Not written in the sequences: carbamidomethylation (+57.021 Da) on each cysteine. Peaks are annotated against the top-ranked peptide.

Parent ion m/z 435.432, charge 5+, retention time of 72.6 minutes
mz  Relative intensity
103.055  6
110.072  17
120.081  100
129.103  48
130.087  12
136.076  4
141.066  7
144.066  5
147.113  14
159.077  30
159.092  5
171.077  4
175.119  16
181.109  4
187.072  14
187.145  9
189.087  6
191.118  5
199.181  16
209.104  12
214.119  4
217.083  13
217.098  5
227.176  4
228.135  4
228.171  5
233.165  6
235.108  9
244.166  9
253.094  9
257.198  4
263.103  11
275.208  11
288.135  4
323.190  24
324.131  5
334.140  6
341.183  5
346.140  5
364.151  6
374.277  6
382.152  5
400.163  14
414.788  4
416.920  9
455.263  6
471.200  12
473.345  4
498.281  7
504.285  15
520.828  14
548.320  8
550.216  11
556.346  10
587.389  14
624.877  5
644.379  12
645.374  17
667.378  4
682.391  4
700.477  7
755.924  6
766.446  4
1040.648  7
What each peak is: 147.113 y1 +K, 275.208 y2 +K, 374.277 y3 +V, 473.345 y4 +V, 587.389 y5 +N, 700.477 y6 +L, 414.788 y7^2 +K, 1040.648 y9 +PD, 520.828 y9^2, 556.346 y10^2 +A, 624.877 y11^2 +H, 416.920 y11^3, 682.391 y12^2 +D, 455.263 y12^3, 755.924 y13^2 +F, 504.285 y13^3, 187.072 b2 +DA, 334.140 b3 +F, 550.216 b5 +DT, 129.103 y1-18, 130.087 y1-17, 257.198 y2-18, 159.077 a2, 181.109 internal HA-28, 189.087 internal DT-28, 209.104 internal HA, 214.119 internal NV, 217.083 internal DT, 228.135 internal LN, 228.171 internal VK, 235.108 internal FD-28, 253.094 internal DH, 263.103 internal FD, 324.131 internal DHA, 341.183 internal PDK, 346.140 internal FDT-18, 364.151 internal FDT, 400.163 internal FDH, 471.200 internal FDHA, 667.378 internal PDKLNV, 110.072 Imm-H, 120.081 Imm-F
Top hit: DAFDTLFDHAPDKLNVVKK
How sure: 99%
Close rivals: none in contention
Mods: none
Chemical formula: C99H153N25O30
Theoretical neutral mass: 2172.1215 Da
Matched intensity: 73%
Protein's organism: Homo sapiens
Measured neutral mass: 2172.124 Da

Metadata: Biological source: Homo sapiens. Sample details: material: bladder tissue; method: LC-MS/MS, Q Exactive HF. Digestion: trypsin. Peptide fragmentation: HCD.